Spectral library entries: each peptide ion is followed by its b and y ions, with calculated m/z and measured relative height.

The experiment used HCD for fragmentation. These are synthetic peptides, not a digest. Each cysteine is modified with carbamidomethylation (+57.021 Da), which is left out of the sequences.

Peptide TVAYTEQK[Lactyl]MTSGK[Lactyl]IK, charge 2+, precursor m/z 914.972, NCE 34
147.113,16.2% y1
201.123,100.0% b2
260.197,17.1% y2
272.160,66.0% b3
435.224,4.8% b4
460.313,14.9% y3
517.334,32.8% y4
536.271,2.1% b5
582.818,1.7% y9^2
604.366,40.6% y5
705.414,60.7% y6
793.373,8.8% b7
836.455,67.1% y7
993.489,2.7% b8
1036.571,47.1% y8
1164.629,27.5% y9
1293.672,35.5% y10
1394.720,47.1% y11
1557.783,18.0% y12
1628.820,17.8% y13

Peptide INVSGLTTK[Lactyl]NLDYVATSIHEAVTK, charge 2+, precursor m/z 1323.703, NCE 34
147.113,32.0% y1
228.134,100.0% b2
327.203,32.8% b3
418.266,47.8% y4
471.256,59.0% b5
684.367,96.2% y6
797.452,32.9% y7
884.484,63.9% y8
985.531,34.1% y9
986.552,28.9% b9
1056.568,74.9% y10
1155.637,40.4% y11
1318.700,36.6% y12
1433.727,50.6% y13
1546.811,24.1% y14
1660.854,31.1% y15
1661.875,34.0% b15

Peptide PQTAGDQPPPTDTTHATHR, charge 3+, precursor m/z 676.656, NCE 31
175.119,100.0% y1
207.116,0.8% y3^2
226.119,26.8% b2
311.164,3.4% y5^2
327.166,9.8% b3
413.226,3.7% y3
455.225,1.8% b5
469.726,1.9% y8^2
484.263,5.1% y4
568.776,6.1% y10^2
570.252,14.7% b6
617.302,25.1% y11^2
621.322,2.6% y5
665.829,42.9% y12^2
698.310,9.4% b7
722.369,3.6% y6
729.858,2.2% y13^2
787.371,2.6% y14^2
795.363,1.5% b8
815.882,0.8% y15^2
823.417,3.0% y7
851.401,6.0% y16^2
901.924,4.4% y17^2
927.424,0.7% b18^2
938.444,2.9% y8
989.469,0.6% b10
1136.544,11.2% y10
1233.597,13.3% y11